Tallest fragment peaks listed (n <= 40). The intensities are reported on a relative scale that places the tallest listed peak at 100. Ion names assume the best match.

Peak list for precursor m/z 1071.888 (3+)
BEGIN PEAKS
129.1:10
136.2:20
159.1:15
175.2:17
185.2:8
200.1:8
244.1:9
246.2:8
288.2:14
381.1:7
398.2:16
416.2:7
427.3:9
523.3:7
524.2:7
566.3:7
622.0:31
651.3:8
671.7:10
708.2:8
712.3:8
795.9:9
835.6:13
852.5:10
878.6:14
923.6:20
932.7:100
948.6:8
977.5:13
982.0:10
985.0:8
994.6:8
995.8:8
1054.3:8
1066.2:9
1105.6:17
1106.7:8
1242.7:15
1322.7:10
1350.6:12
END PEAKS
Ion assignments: y1 at 175.2; y2 at 246.2; y5 at 651.3; y7 at 878.6; y8 at 977.5; y9 at 1105.6; y10 at 1242.7; y11²⁺ at 671.7; y15²⁺ at 835.6; y17²⁺ at 932.7; y18²⁺ at 982.0; b2 at 244.1; b12 at 1350.6; a12 at 1322.7; y10²⁺ or y17³⁺ at 622.0; prec-H2O³⁺ at 1066.2; immonium Y at 136.2; immonium W at 159.1; y9 isotope at 1106.7
Suggested sequence: WGQGAFDDFKVVPPGTGIVHQVNIEYLAR
Posterior probability: 90%
Mods: none
Molecular formula: C149H221N39O41
Theoretical neutral mass: 3212.6407 Da
Intensity explained: 63%
Cleavages seen: 12 of 28
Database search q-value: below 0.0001
From protein: Aconitate hydratase A (acnA, A0QX20)
Species: Mycolicibacterium smegmatis
Observed mass: 3212.642 Da
Residues whose order the peaks leave open: W1-G2, Q3-V11, G15-I18, N23-I24, E25-L27

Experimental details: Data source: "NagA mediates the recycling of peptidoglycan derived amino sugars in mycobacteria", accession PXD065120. This one is from Mycolicibacterium smegmatis. Cells grown in 7H9 to OD600 0.8, lysed by lysozyme, bead-beating and sonication; proteins run briefly on SDS-PAGE, in-gel trypsin digestion; nanoLC on Orbitrap Fusion, HCD, label-free. Sample conditions: material: whole cells; medium: Middlebrook 7H9; time: mid-exponential phase (OD600 0.8); genotype: nagA deletion mutant. Digested with trypsin. The experiment used Orbitrap Fusion as its mass spectrometer. Fragment tolerance: 0.5 m/z.